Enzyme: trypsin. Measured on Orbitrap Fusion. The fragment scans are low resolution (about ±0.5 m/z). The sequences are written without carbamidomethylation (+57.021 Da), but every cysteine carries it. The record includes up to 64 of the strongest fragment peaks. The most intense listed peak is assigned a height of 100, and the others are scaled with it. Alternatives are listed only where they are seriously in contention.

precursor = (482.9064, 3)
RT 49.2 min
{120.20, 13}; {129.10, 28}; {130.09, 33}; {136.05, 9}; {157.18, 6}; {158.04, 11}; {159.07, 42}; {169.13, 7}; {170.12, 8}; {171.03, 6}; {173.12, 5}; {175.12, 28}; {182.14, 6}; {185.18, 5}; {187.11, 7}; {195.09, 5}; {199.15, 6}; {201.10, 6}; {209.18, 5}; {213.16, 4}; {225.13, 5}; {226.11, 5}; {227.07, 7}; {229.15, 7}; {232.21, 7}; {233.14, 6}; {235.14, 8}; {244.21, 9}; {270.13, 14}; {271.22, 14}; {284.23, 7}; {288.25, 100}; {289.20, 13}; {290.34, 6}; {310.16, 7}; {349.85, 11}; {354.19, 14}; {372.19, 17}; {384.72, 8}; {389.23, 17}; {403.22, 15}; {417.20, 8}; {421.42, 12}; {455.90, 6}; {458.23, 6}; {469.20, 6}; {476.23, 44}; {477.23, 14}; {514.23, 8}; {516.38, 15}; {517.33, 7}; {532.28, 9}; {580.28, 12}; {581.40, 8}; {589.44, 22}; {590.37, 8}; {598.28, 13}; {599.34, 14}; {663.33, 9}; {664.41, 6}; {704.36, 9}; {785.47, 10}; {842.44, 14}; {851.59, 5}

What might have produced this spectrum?
KNEPEWM[+15.9949]LDIR
ID confidence: near certain, 99%

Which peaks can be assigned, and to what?
y1-H2O 157.18, W immonium 159.07, y1 175.12, b2-H2O 225.13, b4²⁺ 235.14, y2-H2O 270.13, y2 288.25, b3-H2O 354.19, b3 372.19, y3 403.22, b4 469.20, y4 516.38, y4 M+1 517.33, b9²⁺ or b5-H2O 580.28, b5 598.28, y5 663.33

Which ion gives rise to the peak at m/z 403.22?
m/z 403.22 is y3: the last 3 residues (DIR), charge 1+.

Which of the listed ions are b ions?
b3, b4 and b5.